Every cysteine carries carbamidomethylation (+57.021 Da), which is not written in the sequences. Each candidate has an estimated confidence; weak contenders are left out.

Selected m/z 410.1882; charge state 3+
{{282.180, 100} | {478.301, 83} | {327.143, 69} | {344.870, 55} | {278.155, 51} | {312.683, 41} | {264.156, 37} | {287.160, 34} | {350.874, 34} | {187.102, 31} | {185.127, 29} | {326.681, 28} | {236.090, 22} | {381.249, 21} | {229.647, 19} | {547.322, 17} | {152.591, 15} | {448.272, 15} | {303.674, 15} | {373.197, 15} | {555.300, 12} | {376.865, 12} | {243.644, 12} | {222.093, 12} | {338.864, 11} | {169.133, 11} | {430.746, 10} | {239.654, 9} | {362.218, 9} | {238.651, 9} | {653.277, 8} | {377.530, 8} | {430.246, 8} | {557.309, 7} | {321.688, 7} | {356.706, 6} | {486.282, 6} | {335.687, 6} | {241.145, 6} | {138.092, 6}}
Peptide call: HR[Label:13C(6)15N(4)]S[Phospho]LS[Phospho]PVPR[Label:13C(6)15N(4)] [99%]
Calculated monoisotopic mass: 1227.5430 Da
Error: -0.2 ppm
Source protein: BCLAF1 and THRAP3 family member 3 (BCLAF3, A2AJT9)
Protein positions: 13-21
Neutral mass: 1227.543 Da
Marked peaks:
152.591 → b2++
185.127 → y1
187.102 → b3-H3PO4++
236.090 → b3++
239.654 → y4++
243.644 → b4-H3PO4++
282.180 → y2
327.143 → b5-H3PO4++
373.197 → b3-H3PO4
377.530 → precursor-H3PO4+++
381.249 → y3
478.301 → y4
486.282 → b4-H3PO4
547.322 → y5-H3PO4
653.277 → b5-H3PO4

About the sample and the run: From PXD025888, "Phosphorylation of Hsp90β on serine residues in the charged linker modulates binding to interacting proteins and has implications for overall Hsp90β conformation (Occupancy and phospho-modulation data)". The sample material stems from Homo sapiens. MS used: Orbitrap Fusion.